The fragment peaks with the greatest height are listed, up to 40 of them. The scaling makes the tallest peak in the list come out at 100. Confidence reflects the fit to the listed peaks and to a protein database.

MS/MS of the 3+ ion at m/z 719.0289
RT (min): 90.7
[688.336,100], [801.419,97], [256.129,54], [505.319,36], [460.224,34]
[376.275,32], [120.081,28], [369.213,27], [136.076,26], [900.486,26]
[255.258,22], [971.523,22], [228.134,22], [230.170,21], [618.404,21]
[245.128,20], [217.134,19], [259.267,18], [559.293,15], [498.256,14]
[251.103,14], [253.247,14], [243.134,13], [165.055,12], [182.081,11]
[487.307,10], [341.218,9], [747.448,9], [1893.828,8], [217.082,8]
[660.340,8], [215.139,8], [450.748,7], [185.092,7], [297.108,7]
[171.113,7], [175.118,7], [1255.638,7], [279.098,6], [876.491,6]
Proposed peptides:
  (tmt)-DDVELVAVNDPFITTDY (0.99)
Elemental formula: C94[13C]4H148N19[15N]O34
Mass error: +3.6 ppm
Cleavages seen: 8 of 16
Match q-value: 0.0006
Precursor neutral mass: 2154.065 Da
Specificity: one end was not made by the enzyme
Identified fragments: {"182.081": "y(1)", "297.108": "y(2)", "460.224": "b(2)", "559.293": "b(3)", "688.336": "b(4)", "801.419": "b(5)", "900.486": "b(6)", "971.523": "b(7)", "279.098": "y(2)-H2O", "660.340": "a(4)", "171.113": "internal VA", "215.139": "internal IT", "217.082": "internal TD", "217.134": "internal PF-CO", "243.134": "internal EL", "245.128": "internal PF", "120.081": "F immonium", "136.076": "Y immonium", "230.170": "tag ion"}

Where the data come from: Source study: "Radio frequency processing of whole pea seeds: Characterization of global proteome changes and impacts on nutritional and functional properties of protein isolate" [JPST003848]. Source organism: Lathyrus oleraceus subsp. oleraceus. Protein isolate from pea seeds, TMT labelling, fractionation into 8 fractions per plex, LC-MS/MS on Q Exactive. Experimental condition: material: seed protein isolate. Peptides were generated by digestion with trypsin. Data acquired on Q Exactive.